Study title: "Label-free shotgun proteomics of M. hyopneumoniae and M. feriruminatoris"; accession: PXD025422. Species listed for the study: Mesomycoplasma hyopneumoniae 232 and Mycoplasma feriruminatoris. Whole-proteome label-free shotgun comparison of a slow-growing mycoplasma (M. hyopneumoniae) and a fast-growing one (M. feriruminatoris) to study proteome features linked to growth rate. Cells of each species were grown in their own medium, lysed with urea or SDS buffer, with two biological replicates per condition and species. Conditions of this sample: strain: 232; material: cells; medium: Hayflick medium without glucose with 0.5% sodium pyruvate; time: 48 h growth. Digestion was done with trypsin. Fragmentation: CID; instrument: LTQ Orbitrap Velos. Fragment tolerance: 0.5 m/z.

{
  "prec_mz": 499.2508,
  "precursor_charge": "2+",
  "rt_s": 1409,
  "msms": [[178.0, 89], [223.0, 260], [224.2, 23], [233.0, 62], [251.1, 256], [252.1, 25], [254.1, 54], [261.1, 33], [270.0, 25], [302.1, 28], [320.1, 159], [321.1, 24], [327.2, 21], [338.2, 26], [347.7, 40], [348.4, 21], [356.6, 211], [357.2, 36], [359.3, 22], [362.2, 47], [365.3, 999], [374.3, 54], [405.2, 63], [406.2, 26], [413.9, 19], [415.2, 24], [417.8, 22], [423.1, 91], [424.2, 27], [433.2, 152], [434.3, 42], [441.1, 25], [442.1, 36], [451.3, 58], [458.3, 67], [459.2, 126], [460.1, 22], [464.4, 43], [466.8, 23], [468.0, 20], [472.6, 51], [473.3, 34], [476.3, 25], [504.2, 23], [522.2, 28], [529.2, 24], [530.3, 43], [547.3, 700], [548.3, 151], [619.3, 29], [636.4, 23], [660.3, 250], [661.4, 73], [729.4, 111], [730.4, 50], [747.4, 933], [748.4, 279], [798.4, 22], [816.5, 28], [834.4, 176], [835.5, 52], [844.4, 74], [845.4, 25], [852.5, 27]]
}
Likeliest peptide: YSSLANTNK
Certainty: 99%
Other candidates: none close
Mods: none | Calculated mass: 996.4876 Da | Intensity explained: 79% | Cleavages seen: 7 of 8 | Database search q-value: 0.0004 | From protein: ABC transporter substrate-binding protein PnrA-like domain-containing protein (mhp623, Q5ZZT4) | Location: 127-135 | Observed mass: 996.487 Da | Residues the ladder does not order: N8-K9
Assignments: 261.1 y2; 362.2 y3; 476.3 y4; 547.3 y5; 660.3 y6; 747.4 y7; 834.4 y8; 251.1 b2; 338.2 b3; 451.3 b4; 522.2 b5; 636.4 b6; 458.3 y4-H2O; 459.2 y4-NH3; 529.2 y5-H2O; 530.3 y5-NH3; 729.4 y7-H2O; 365.3 y7-H2O(2+); 233.0 b2-H2O; 320.1 b3-H2O; 433.2 b4-H2O; 504.2 b5-H2O; 619.3 b6-NH3; 223.0 a2; 434.3 b4-H2O+i; 460.1 y4-NH3+i; 548.3 y5+i; 661.4 y6+i; 748.4 y7+i; 835.5 y8+i